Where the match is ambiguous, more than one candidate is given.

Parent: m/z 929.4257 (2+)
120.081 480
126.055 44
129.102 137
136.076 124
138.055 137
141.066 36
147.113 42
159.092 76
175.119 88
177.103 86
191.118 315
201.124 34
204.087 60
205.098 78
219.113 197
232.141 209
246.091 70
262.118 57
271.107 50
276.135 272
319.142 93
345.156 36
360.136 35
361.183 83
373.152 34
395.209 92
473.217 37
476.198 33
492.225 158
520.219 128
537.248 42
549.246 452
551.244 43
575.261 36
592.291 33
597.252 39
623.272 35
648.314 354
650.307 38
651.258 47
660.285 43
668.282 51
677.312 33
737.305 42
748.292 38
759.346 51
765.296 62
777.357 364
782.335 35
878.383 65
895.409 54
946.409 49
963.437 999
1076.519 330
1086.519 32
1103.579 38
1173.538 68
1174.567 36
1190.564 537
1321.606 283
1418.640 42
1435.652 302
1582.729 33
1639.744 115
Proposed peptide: AFGFNMNIWEVGMEGR - secure, 99%
Mods: none
Calculated mass: 1856.8338 Da
Error: +1.6 ppm
Source protein: Vitellogenin domain-containing protein (pum2, A0A8C4GTF6)
Protein positions: 641-656
Order not shown by the fragments: A1-F2
Ion assignments:
120.081 480 immonium F
126.055 44 n/a
129.102 137 n/a
136.076 124 n/a
138.055 137 n/a
141.066 36 n/a
147.113 42 n/a
159.092 76 immonium W
175.119 88 y1
177.103 86 int(FG-CO)
191.118 315 a2
201.124 34 n/a
204.087 60 n/a
205.098 78 int(FG)
219.113 197 b2
232.141 209 y2
246.091 70 int(NM)
262.118 57 int(FN)
271.107 50 n/a
276.135 272 b3
319.142 93 int(GFN)
345.156 36 n/a
360.136 35 int(NMN)
361.183 83 y3
373.152 34 n/a
395.209 92 n/a
473.217 37 y8-H2O²⁺
476.198 33 n/a
492.225 158 y4
520.219 128 b5-NH3
537.248 42 b5
549.246 452 y5
551.244 43 n/a
575.261 36 n/a
592.291 33 n/a
597.252 39 n/a
623.272 35 n/a
648.314 354 y6
650.307 38 n/a
651.258 47 b6-NH3
660.285 43 n/a
668.282 51 b6
677.312 33 n/a
737.305 42 n/a
748.292 38 n/a
759.346 51 y7-H2O
765.296 62 n/a
777.357 364 y7
782.335 35 b7
878.383 65 b8-NH3
895.409 54 b8
946.409 49 y8-NH3
963.437 999 y8
1076.519 330 y9
1086.519 32 n/a
1103.579 38 n/a
1173.538 68 y10-NH3
1174.567 36 n/a
1190.564 537 y10
1321.606 283 y11
1418.640 42 n/a
1435.652 302 y12
1582.729 33 y13
1639.744 115 y14

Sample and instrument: Organism(s): Dicentrarchus labrax. Sample conditions: material: blood serum. Proteins were digested with trypsin. MS/MS acquired on Orbitrap Exploris 480.